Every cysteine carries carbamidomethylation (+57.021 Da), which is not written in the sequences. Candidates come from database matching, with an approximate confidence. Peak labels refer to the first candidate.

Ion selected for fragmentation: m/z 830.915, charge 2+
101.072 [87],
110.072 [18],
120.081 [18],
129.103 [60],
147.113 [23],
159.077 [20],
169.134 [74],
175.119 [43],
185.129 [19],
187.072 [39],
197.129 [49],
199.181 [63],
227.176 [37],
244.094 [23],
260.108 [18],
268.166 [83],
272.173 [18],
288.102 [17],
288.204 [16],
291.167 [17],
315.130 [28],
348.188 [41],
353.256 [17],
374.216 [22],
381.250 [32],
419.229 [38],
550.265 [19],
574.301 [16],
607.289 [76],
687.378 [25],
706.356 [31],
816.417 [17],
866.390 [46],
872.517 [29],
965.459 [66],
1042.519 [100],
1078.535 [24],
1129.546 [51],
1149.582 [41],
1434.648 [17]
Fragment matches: y1 = 175.119, y3 = 374.216, y5 = 574.301, y6 = 687.378, y7 = 816.417, y9 = 1042.519, y10 = 1129.546, y13 = 1434.648, b2 = 227.176, a2 = 199.181, Imm-Q = 101.072
Top candidate: LLSSMSPEEIAEAQR (confidence 0.99)
PTMs: none
Backbone bonds with an ion: 8 of 14
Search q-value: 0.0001
Species: Neurospora crassa
Probable second peptide in the scan: ADQPVAIVCVGMAGSGK (2+, m/z 830.41): y1 = 147.113, b2 = 187.072, y3 = 291.167, b3 = 315.130, y4 = 348.188, y6 = 550.265, y7 = 607.289, y8 = 706.356, y9 = 866.390, y10 = 965.459, y11 = 1078.535, y12 = 1149.582

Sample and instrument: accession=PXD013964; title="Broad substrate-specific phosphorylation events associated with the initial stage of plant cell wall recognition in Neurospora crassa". The biological source of the sample is Neurospora crassa. The peptides result from digestion with trypsin. Acquisition was done on Q Exactive.